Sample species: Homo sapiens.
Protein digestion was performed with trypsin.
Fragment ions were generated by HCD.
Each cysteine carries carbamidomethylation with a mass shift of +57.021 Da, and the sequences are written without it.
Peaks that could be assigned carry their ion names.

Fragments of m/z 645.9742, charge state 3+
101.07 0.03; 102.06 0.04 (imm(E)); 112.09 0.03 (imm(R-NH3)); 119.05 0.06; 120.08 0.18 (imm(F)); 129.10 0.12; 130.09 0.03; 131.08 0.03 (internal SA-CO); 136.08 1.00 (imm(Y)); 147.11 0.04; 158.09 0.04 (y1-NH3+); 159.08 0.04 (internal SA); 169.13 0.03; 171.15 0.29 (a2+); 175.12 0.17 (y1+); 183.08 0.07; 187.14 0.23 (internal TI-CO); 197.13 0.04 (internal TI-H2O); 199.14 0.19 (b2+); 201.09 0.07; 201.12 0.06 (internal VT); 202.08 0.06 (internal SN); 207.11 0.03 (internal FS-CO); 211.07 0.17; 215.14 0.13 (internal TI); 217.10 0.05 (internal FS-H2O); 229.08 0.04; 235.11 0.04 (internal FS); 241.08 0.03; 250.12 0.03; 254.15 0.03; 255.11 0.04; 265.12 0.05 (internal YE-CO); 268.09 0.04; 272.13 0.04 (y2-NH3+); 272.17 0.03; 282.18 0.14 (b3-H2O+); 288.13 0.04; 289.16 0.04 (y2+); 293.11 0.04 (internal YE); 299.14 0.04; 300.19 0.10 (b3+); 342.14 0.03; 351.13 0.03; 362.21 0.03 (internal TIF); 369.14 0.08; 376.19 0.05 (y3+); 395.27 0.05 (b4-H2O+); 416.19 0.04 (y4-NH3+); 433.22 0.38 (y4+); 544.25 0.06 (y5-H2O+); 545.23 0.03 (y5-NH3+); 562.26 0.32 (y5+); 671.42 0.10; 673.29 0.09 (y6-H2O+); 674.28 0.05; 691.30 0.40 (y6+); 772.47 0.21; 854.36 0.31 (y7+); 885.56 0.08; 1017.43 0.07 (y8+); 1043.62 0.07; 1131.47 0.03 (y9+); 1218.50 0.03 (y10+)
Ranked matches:
- VVTIFSASNYYEEGSNR - confident
PTMs: none | Monoisotopic mass: 1934.9010 Da | Precursor error: -0.1 ppm | Share of listed intensity explained: 76% | From protein: Serine/threonine-protein phosphatase with EF-hands 1 (PPEF1, O14829) | Protein's organism: Homo sapiens | Stretches of unproven order: I4-A7